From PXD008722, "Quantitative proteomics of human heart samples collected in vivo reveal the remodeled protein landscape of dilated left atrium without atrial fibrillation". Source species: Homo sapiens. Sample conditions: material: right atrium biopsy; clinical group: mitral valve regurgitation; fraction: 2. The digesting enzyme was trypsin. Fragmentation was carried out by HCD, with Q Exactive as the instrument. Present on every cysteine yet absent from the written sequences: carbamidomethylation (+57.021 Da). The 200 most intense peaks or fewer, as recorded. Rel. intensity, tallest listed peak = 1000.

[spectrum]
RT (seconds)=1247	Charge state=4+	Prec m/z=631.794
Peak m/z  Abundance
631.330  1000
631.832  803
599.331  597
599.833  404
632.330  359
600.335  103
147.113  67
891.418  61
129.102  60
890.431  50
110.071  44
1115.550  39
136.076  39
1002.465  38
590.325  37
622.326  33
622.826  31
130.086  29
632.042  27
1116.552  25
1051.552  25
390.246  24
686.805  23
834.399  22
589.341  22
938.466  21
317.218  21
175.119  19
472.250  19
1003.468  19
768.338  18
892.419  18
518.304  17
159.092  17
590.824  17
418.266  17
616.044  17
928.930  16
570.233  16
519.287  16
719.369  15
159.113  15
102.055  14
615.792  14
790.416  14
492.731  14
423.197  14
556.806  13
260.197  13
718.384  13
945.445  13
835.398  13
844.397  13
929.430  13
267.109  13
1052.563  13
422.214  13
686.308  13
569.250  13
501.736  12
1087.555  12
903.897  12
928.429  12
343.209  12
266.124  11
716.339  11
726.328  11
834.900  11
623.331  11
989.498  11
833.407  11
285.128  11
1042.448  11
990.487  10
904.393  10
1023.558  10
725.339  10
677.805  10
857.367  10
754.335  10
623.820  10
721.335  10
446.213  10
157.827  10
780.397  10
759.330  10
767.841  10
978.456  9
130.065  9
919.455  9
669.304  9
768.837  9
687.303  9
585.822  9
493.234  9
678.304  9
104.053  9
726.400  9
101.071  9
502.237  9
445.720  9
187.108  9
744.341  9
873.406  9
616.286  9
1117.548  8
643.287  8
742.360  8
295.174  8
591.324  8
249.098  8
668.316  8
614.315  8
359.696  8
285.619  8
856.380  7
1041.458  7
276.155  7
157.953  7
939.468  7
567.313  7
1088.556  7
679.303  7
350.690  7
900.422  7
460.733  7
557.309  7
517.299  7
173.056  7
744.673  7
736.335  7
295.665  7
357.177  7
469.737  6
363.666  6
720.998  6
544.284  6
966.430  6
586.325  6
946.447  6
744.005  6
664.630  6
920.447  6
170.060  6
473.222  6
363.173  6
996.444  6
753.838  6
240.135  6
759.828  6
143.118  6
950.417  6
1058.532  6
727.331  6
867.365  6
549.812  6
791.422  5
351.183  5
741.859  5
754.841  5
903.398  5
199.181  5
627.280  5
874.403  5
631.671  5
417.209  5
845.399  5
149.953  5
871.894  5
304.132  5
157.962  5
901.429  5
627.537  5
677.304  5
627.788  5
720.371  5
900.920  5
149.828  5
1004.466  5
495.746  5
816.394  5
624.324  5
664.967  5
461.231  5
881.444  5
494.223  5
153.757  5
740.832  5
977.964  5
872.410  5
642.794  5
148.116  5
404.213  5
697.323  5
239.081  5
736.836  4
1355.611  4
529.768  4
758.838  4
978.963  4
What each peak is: y1 +R at 175.119 | y3 +SK at 390.246 | y4 +Q at 518.304 | y5 +A at 589.341 | y5²⁺ at 295.174 | y6 +E at 718.384 | y6²⁺ at 359.696 | y6³⁺ at 240.135 | y7 +D at 833.407 | y7²⁺ at 417.209 | y8 +G at 890.431 | y8²⁺ at 445.720 | y9 +V at 989.498 | y13²⁺ at 741.859 | y16²⁺ +MGQ(deam) at 900.422 | y17²⁺ +G at 928.930 | y18²⁺ +V at 978.456 | b2 +HQ at 266.124 | b4 +GV at 422.214 | b5 +M(ox) at 569.250 | b5²⁺ at 285.128 | b6 +V at 668.316 | b7 +G at 725.339 | b7²⁺ at 363.173 | b8 +M at 856.380 | b10 +GQ(deam) at 1042.448 | b12²⁺ +KD at 643.287 | b13²⁺ +S at 686.805 | b14²⁺ +Y at 768.338 | b17²⁺ +VGD at 903.897 | y6-H2O²⁺ at 350.690 | y6-NH3²⁺ at 351.183 | y8-NH3 at 873.406 | y12-NH3²⁺ at 669.304 | y16-H2O²⁺ at 891.418 | b2-NH3 at 249.098 | b14-H2O²⁺ at 759.330 | prec-CH4SO⁴⁺ at 615.792 | prec-NH3⁴⁺ at 627.537 | internal GVM(ox) at 304.132 | internal KDSY at 494.223 | immonium Q at 101.071 | immonium E at 102.055 | immonium M at 104.053 | immonium H at 110.071 | immonium Y at 136.076 | prec-CH4SO⁴⁺+i at 616.044 | prec-NH3⁴⁺+i at 627.788 | b13²⁺+i at 687.303 | y13²⁺+i at 742.360 | b14-H2O²⁺+i at 759.828 | b14²⁺+i at 768.837 | y8-NH3+i at 874.403 | y16²⁺+i at 900.920 | y16²⁺+2i at 901.429 | b17²⁺+i at 904.393 | y17²⁺+i at 929.430 | y18²⁺+i at 978.963
Top hit: HQGVM(ox)VGMGQ(deam)KDSYVGDEAQSKR
Probability correct: 0.70
Other candidates: HQ(deam)GVM(ox)VGMGQKDSYVGDEAQSKR (confidence 0.05)
Positional isomers that this scan does not fully resolve.
Measured neutral mass: 2523.147 Da